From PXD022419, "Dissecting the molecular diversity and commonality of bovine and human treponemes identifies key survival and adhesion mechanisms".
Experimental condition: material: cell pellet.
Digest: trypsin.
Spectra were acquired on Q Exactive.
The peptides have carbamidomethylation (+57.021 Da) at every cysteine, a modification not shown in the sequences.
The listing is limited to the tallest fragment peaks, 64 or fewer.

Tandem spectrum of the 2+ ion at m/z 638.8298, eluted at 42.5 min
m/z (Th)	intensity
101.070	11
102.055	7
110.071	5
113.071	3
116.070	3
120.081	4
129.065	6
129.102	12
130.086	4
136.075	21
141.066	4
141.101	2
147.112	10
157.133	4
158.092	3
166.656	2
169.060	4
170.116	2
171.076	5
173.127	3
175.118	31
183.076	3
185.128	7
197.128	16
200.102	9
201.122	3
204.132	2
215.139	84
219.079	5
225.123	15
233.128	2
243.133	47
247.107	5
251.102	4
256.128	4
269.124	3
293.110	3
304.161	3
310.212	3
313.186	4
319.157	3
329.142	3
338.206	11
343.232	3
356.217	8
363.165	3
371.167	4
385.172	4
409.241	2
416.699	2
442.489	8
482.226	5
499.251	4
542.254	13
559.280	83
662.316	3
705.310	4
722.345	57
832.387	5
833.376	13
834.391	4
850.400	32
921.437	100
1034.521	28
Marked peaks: 175.118 = y1, 304.161 = y2, 559.280 = y5, 722.345 = y6, 850.400 = y7, 921.437 = y8, 1034.521 = y9, 243.133 = b2, 356.217 = b3, 158.092 = y1-NH3, 542.254 = y5-NH3, 705.310 = y6-NH3, 832.387 = y7-H2O, 833.376 = y7-NH3, 416.699 = y7-H2O++, 225.123 = b2-H2O, 338.206 = b3-H2O, 409.241 = b4-H2O, 102.055 = a1, 215.139 = a2, 157.133 = internal-IA-CO, 185.128 = internal-IA, 200.102 = internal-AQ, 256.128 = internal-PSA, 313.186 = internal-IAQ, 363.165 = internal-AQY, 385.172 = internal-PSAE, 101.070 = imm. Q, 136.075 = imm. Y
Peptide: ELIAQYPSAER
P(correct): 0.99
Modified residues: none
Formula: C56H89N15O19
Monoisotopic mass: 1275.6459 Da
Matched intensity: 80%
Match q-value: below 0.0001
Protein: S-adenosylmethionine:tRNA ribosyltransferase-isomerase (queA, A0AA87TF09)
Residues: 13-23
Observed mass: 1275.645 Da
Residues the ladder does not order: E1-L2, P7-A9